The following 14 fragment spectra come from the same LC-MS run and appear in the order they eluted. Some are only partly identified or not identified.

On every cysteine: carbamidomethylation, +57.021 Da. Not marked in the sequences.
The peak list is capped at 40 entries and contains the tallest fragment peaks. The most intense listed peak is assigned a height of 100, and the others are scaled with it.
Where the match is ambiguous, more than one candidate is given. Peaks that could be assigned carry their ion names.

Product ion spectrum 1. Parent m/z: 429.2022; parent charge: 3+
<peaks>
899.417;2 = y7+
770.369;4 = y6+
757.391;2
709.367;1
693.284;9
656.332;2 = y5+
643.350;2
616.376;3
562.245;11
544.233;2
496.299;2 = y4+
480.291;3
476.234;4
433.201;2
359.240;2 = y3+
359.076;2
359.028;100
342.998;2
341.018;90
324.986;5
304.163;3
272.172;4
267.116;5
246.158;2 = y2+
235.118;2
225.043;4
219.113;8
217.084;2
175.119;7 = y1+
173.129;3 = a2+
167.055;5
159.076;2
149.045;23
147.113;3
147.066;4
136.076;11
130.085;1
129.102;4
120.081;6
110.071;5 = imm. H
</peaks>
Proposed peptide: VTDAENCHLAR (90%)

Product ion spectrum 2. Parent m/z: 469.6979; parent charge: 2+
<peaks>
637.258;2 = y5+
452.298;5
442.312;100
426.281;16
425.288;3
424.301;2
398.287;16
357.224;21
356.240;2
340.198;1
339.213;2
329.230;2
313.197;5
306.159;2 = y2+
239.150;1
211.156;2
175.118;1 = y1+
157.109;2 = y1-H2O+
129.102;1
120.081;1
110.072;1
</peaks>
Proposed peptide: SDVTDDMR (75%)

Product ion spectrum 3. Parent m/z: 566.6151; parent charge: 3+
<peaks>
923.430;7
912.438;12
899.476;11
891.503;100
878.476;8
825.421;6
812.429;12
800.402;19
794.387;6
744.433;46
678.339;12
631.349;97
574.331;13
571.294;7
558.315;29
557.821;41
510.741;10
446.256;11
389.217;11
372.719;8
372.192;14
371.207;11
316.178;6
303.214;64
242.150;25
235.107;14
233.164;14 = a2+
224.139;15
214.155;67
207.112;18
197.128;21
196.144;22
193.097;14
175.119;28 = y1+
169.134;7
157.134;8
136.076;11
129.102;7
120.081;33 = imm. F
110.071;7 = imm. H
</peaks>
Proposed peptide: FLTDHLQDHSTLNR as its M+1 isotope (20%); or FLTDHLQDHSTLN[+0.9840]R (10%)
The 1 Da shift has two readings: isotope or deamidation.

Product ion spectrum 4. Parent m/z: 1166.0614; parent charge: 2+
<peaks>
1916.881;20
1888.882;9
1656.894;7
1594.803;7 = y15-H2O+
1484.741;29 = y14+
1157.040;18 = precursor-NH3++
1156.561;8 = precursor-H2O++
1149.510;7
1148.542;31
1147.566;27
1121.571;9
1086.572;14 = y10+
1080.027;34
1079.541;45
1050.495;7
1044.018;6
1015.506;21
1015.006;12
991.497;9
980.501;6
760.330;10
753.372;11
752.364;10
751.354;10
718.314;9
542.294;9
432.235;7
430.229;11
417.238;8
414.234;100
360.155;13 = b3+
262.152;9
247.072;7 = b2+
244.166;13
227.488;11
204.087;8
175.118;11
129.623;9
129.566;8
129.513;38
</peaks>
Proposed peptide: DMIAEASQPATEPSKEDAALQK as its M+1 isotope (60%)

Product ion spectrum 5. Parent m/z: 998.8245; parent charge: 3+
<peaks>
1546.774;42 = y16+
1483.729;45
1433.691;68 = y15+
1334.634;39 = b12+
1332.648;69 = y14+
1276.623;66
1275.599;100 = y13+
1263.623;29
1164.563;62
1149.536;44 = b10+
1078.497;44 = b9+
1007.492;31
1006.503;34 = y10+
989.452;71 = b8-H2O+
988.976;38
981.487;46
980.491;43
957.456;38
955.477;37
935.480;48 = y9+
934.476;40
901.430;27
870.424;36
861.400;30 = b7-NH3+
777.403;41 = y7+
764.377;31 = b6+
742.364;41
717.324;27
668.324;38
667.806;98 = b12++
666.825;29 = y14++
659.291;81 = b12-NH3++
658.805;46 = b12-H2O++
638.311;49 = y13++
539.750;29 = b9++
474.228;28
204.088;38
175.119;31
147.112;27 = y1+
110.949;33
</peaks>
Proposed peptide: QQHEQLNEAAQGILTGPGDASASTSQVQK as its M+1 isotope (90%)

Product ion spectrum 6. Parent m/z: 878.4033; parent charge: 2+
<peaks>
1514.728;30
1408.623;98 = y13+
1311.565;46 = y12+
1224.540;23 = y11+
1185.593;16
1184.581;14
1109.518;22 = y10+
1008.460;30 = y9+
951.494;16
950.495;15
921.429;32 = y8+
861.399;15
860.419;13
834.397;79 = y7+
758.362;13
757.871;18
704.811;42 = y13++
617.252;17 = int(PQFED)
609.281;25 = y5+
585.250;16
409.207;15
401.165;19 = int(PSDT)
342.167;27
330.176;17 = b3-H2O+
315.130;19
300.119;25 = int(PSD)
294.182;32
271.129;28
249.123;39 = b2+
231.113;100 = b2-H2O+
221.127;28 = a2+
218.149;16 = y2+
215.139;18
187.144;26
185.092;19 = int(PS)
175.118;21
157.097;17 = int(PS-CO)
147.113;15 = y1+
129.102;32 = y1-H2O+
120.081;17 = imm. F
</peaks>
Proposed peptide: FTVPSDTSSPQFEDAK (99%)

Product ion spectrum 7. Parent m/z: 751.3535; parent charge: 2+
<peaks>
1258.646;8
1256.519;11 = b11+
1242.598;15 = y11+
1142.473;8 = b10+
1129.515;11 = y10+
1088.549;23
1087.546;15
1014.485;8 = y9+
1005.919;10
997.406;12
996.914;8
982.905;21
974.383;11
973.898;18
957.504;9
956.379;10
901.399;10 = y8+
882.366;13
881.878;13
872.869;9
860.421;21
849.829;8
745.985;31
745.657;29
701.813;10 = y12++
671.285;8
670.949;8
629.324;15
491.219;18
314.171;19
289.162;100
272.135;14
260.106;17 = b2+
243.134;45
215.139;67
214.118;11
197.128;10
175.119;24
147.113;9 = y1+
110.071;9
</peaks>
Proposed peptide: VCLDLSPGYDNVK + a sodium ion in place of a proton (+21.982 Da) (site open) (40%)

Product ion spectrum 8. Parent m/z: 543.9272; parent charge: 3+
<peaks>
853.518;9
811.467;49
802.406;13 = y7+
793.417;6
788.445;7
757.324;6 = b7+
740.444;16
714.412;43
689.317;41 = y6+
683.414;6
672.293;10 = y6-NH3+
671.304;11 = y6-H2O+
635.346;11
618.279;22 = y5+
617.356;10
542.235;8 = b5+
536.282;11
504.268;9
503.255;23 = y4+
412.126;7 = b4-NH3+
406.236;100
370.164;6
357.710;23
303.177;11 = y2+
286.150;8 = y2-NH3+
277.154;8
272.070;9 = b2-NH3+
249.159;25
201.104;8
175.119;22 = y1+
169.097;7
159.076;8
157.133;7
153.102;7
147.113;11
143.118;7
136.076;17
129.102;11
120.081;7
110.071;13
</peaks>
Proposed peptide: QCAS[-18.0106]LQSAIADAEQR (75%); or QCASLQS[-18.0106]AIADAEQR (10%)
The fragments leave the site open.

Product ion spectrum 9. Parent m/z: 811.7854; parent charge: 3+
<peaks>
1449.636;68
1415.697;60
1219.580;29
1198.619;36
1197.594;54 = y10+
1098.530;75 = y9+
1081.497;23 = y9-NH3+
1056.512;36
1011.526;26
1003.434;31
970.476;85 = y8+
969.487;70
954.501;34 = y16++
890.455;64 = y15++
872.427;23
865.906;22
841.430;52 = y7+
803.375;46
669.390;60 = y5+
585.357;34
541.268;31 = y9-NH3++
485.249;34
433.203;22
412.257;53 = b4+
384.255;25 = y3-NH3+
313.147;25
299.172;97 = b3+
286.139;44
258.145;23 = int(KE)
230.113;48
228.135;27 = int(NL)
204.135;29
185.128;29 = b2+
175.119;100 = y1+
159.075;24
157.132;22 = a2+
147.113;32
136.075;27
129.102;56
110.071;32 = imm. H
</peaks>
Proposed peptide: IANLLKPDKEIVQEGDHMIIR as its M+1 isotope (99%)

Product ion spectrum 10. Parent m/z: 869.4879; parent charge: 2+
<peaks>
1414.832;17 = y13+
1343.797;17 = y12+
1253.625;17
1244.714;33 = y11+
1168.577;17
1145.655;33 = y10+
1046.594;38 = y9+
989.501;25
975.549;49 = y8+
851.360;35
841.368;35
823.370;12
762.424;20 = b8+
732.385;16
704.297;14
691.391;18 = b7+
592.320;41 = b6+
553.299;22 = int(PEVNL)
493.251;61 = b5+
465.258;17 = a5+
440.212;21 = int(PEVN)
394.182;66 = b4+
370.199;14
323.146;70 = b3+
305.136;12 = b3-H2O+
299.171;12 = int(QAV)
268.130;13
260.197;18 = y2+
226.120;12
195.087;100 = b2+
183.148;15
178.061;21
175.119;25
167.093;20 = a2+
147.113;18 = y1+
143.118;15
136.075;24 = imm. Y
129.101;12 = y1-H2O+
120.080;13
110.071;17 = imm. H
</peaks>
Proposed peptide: GHQAVVVAPEVNLYIK as its M+1 isotope (99%)

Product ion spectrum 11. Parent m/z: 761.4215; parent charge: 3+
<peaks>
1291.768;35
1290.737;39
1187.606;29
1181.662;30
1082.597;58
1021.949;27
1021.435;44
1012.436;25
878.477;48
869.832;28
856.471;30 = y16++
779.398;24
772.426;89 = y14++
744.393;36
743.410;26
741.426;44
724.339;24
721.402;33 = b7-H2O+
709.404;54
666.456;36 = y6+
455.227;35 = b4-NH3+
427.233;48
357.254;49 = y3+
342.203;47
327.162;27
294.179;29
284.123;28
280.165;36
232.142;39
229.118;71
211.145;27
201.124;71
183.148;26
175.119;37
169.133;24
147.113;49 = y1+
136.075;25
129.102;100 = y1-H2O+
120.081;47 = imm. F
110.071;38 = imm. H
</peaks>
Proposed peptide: QPVFVPAPGQVQ[+0.9840]ETHPVLPLK (45%); or QPVFVPAPGQ[+0.9840]VQETHPVLPLK (40%)
The fragments leave the site open.

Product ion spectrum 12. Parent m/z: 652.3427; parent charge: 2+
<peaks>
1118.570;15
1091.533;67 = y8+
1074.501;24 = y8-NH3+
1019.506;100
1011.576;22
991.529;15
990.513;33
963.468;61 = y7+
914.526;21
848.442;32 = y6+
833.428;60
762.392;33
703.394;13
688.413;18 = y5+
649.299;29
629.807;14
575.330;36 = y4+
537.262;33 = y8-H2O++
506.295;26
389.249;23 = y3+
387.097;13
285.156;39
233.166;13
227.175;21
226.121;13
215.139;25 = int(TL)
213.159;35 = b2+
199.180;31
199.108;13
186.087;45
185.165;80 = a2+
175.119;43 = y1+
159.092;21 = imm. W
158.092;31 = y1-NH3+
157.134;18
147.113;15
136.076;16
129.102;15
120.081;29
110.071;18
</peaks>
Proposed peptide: LVQN[+0.9840]CLWTLR (99%)

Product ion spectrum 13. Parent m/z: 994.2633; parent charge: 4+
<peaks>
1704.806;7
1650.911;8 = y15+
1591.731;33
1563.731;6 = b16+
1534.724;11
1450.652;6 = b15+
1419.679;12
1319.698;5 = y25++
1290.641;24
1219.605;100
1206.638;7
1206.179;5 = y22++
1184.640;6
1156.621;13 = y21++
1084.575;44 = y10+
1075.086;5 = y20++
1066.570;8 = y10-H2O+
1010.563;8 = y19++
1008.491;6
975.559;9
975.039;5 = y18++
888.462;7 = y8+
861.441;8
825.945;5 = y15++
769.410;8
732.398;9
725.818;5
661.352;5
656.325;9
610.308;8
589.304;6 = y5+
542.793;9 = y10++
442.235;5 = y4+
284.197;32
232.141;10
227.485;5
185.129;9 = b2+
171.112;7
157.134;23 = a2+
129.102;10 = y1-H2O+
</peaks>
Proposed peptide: AISNNEADAVTLDGGLVYEAGLKPNNLKPVVAEFHGTK with a sodium ion in place of a proton (+21.982 Da); the site is not settled (40%)

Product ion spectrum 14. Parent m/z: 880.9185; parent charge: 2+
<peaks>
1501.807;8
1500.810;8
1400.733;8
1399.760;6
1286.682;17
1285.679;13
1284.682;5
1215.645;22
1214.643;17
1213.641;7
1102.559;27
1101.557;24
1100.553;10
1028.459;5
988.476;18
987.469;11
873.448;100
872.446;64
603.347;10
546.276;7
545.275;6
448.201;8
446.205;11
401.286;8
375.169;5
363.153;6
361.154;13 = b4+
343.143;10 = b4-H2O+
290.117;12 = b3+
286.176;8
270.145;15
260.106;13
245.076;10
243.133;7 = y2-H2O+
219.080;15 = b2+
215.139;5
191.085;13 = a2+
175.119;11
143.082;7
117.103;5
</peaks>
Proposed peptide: SMAASGNLGHTPFIDEL as its M+1 isotope (45%); or SMAASGN[+0.9840]LGHTPFIDEL (15%)
The 1 Da shift has two readings: isotope or deamidation.

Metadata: The analysed material came from Bos taurus. Proteins were cut into peptides with trypsin. Run on Q Exactive HF, fragmented with HCD.